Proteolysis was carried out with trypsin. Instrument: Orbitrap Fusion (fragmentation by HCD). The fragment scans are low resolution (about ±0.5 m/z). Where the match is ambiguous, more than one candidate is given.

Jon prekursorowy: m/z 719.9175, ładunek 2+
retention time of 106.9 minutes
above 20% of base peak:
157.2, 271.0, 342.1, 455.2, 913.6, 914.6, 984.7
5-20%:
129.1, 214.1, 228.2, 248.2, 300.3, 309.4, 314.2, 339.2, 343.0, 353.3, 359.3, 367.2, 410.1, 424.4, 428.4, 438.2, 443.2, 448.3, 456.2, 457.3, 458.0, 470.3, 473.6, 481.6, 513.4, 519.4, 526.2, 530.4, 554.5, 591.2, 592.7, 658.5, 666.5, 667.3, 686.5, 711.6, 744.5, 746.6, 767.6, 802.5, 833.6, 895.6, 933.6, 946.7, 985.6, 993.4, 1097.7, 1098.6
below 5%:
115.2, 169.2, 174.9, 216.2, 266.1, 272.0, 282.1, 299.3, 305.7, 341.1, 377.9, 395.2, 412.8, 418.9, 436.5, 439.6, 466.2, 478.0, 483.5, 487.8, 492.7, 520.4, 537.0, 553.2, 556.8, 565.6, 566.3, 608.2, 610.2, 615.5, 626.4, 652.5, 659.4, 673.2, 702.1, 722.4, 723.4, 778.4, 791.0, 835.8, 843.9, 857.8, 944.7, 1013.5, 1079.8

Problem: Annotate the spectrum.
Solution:
- 248.2: y2 +TK
- 448.3: y4 +AE
- 519.4: y5 +A
- 913.6: y9
- 457.3: y9++
- 984.7: y10 +A
- 1097.7: y11 +L
- 157.2: b1 +(carb)-L
- 271.0: b2 +N
- 342.1: b3 +A
- 455.2: b4 +L
- 526.2: b5 +A
- 359.3: y3-H2O
- 895.6: y9-H2O
- 438.2: b4-NH3
- 314.2: a3
- 666.5: a7
- 129.1: a1 or y1-H2O
- 456.2: b4 M+1
- 914.6: y9 M+1
- 985.6: y10 M+1

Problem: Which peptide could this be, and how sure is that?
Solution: (carb)-LNALAPAILAAETK
Conf.: high, 90%

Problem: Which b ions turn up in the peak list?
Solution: b1, b2, b3, b4 and b5.

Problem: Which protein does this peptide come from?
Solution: dTDP-4-dehydrorhamnose reductase (rfbD, A0AAX3WPJ2), residues 77 to 90.

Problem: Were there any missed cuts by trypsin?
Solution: No missed sites.